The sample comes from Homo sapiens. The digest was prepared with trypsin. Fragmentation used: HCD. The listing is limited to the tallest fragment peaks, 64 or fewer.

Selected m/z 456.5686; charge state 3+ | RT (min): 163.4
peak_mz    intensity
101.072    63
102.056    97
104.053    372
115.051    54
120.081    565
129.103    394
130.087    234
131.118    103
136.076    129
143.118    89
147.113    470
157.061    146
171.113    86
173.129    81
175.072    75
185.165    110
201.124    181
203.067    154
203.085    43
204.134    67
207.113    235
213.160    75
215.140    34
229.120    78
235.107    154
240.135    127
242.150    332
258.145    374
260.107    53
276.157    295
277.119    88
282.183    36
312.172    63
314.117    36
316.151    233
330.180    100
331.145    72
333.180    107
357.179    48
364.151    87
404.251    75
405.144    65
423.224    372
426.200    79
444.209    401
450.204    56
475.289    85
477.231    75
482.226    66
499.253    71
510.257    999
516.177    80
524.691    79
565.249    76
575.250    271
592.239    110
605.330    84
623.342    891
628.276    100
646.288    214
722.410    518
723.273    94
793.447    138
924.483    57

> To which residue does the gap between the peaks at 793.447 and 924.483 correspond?
The step is 131.036; methionine (M) has residue mass 131.040 and matches it.

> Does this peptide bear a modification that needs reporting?
No, nothing to report.

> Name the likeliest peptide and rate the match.
SDLQMAVLSFEK, confident, 99%

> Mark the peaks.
{"147.113": "y1", "276.157": "y2", "423.224": "y3", "510.257": "y4", "623.342": "y5", "312.172": "y5++", "722.410": "y6", "793.447": "y7", "924.483": "y8", "203.067": "b2", "316.151": "b3", "444.209": "b4", "575.250": "b5", "646.288": "b6", "129.103": "y1-H2O", "130.087": "y1-NH3", "258.145": "y2-H2O", "605.330": "y5-H2O", "426.200": "b4-H2O", "628.276": "b6-H2O", "175.072": "a2", "143.118": "int. AV-CO", "171.113": "int. AV", "173.129": "int. LS-CO", "185.165": "int. VL-CO", "201.124": "int. LS", "203.085": "int. MA", "207.113": "int. SF-CO", "213.160": "int. VL", "229.120": "int. DL", "235.107": "int. SF", "242.150": "int. LQ", "260.107": "int. QM", "277.119": "int. FE", "331.145": "int. QMA", "357.179": "int. DLQ", "364.151": "int. SFE", "101.072": "immonium Q", "102.056": "immonium E", "104.053": "immonium M", "120.081": "immonium F"}

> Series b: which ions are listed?
b2, b3, b4, b5 and b6.

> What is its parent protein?
Ubiquitin-like modifier-activating enzyme 6 (UBA6, A0AVT1), residues 840 to 851.